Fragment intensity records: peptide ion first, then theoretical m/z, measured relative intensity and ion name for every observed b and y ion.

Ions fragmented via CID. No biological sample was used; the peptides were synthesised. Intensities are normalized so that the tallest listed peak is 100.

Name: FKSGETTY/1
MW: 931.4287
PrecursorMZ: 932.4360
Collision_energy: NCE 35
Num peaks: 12
276.171 5 b2
283.129 2 y2
363.203 5 b3
384.177 6 y3
420.224 3 b4
513.219 13 y4
549.267 38 b5
570.241 4 y5
650.314 42 b6
657.273 17 y6
751.362 100 b7
785.368 11 y7

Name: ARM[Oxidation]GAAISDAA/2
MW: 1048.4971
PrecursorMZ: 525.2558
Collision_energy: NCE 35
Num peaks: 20
161.092 2 y2
228.146 1 b2
276.119 3 y3
344.184 3 b7++
363.151 13 y4
375.181 1 b3
387.700 3 b8++
432.202 2 b4
445.213 21 b9++
476.235 9 y5
480.732 100 b10++
489.737 4 y10++
503.239 15 b5
547.272 2 y6
574.277 8 b6
618.309 1 y7
687.361 47 b7
774.393 9 b8
822.366 2 y9
889.420 9 b9

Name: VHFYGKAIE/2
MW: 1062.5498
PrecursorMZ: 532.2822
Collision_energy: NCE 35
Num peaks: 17
230.642 5 y4++
237.135 56 b2
261.145 4 y2
366.695 1 b6++
384.203 26 b3
402.214 6 b7++
458.756 38 b8++
460.277 2 y4
482.748 46 y8++
517.298 8 y5
547.266 4 b4
604.288 3 b5
680.361 30 y6
732.383 7 b6
803.420 8 b7
827.430 100 y7
916.504 9 b8

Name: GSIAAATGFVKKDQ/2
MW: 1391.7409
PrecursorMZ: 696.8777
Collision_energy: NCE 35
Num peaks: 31
258.145 4 b3
262.103 6 y2
329.182 4 b4
390.198 18 y3
400.219 4 b5
411.229 1 y7++
461.753 2 y8++
471.256 4 b6
497.272 6 y9++
518.293 20 y4
532.790 16 y10++
566.330 2 b12++
568.309 20 y11++
572.304 4 b7
617.362 22 y5
623.843 100 b13++
624.851 15 y12++
629.325 2 b8
668.367 5 y13++
764.430 11 y6
776.394 7 b9
821.452 42 y7
875.462 9 b10
922.499 45 y8
993.536 30 y9
1003.557 3 b11
1064.573 20 y10
1131.652 13 b12
1135.611 7 y11
1246.679 12 b13
1248.695 2 y12

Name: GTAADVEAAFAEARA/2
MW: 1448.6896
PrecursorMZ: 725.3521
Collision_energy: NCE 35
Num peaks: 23
246.156 3 y2
317.193 7 y3
416.178 3 b5
446.236 15 y4
515.246 9 b6
517.273 21 y5
575.280 2 y11++
644.289 10 b7
646.318 5 y13++
664.341 29 y6
680.828 100 b14++
715.326 5 b8
735.378 18 y7
786.363 14 b9
806.416 18 y8
933.431 13 b10
935.458 27 y9
1004.468 13 b11
1034.526 8 y10
1133.511 8 b12
1149.553 8 y11
1204.548 5 b13
1220.591 2 y12

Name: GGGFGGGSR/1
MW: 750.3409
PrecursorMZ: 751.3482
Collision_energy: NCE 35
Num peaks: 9
262.151 15 y2
319.172 31 y3
376.162 46 b5
433.183 67 b6
490.204 13 b7
577.237 39 b8
580.284 49 y6
637.305 100 y7
694.327 28 y8

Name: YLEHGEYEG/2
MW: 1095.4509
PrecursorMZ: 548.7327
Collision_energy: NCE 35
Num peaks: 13
205.082 4 y2
277.155 4 b2
368.145 9 y3
406.197 1 b3
446.695 8 b7++
467.201 2 y8++
497.188 47 y4
511.217 100 b8++
691.268 2 y6
729.320 22 b6
820.311 7 y7
892.384 27 b7
1021.426 1 b8

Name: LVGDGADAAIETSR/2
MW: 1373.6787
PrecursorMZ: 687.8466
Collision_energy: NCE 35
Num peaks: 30
213.160 9 b2
262.151 6 y2
270.181 5 b3
363.199 19 y3
374.203 7 y7++
385.208 20 b4
431.717 3 y8++
442.230 21 b5
467.235 3 y9++
492.241 72 y4
495.746 15 y10++
513.267 21 b6
553.260 5 y11++
581.770 44 y12++
605.325 61 y5
628.294 31 b7
631.305 22 y13++
676.362 32 y6
699.331 7 b8
747.400 71 y7
770.368 16 b9
862.427 67 y8
883.452 24 b10
933.464 17 y9
990.485 46 y10
1012.495 10 b11
1105.512 12 y11
1113.542 2 b12
1162.533 100 y12
1200.574 6 b13

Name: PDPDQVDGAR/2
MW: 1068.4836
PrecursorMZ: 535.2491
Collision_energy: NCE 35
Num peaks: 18
175.119 1 y1
213.087 24 b2
259.140 4 y5++
303.178 14 y3
310.140 5 b3
418.204 9 y4
425.167 5 b4
429.209 100 y8++
486.723 14 y9++
517.273 22 y5
553.225 3 b5
645.331 13 y6
652.294 4 b6
760.358 10 y7
767.321 9 b7
857.411 77 y8
895.379 1 b9
972.438 6 y9

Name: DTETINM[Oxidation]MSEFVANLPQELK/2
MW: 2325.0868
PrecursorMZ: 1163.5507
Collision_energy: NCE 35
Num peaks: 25
389.239 4 y3
447.172 1 b4
560.256 4 b5
579.830 2 y10++
614.351 100 y5
674.299 2 b6
727.435 45 y6
821.335 6 b7
841.478 19 y7
912.515 48 y8
940.468 3 y16++
952.375 8 b8
1011.583 10 y9
1039.407 5 b9
1168.450 2 b10
1287.694 6 y11
1315.518 9 b11
1374.726 10 y12
1414.587 26 b12
1485.624 16 b13
1505.767 2 y13
1599.667 6 b14
1652.802 2 y14
1712.751 16 b15
1766.845 4 y15

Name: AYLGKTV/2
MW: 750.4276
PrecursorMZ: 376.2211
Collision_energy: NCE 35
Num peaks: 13
118.086 1 y1
219.134 1 y2
235.108 49 b2
259.171 2 y5++
317.682 3 b6++
340.703 4 y6++
347.229 2 y3
348.192 20 b3
404.250 34 y4
405.213 7 b4
517.334 100 y5
634.356 3 b6
680.398 1 y6

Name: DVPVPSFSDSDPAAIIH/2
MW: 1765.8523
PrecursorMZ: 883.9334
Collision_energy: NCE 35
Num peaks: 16
312.155 2 b3
411.224 4 b4
621.372 7 y6
678.825 65 y13++
736.399 3 y7
742.377 1 b7
776.886 100 y15++
823.431 3 y8
826.420 1 y16++
829.409 1 b8
938.458 2 y9
1025.490 6 y10
1146.495 2 b11
1172.558 2 y11
1259.590 1 y12
1356.643 34 y13

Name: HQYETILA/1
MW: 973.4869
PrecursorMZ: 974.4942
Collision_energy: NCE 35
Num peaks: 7
429.188 2 b3
558.231 10 b4
659.278 8 b5
709.377 5 y6
772.362 80 b6
837.435 4 y7
885.446 100 b7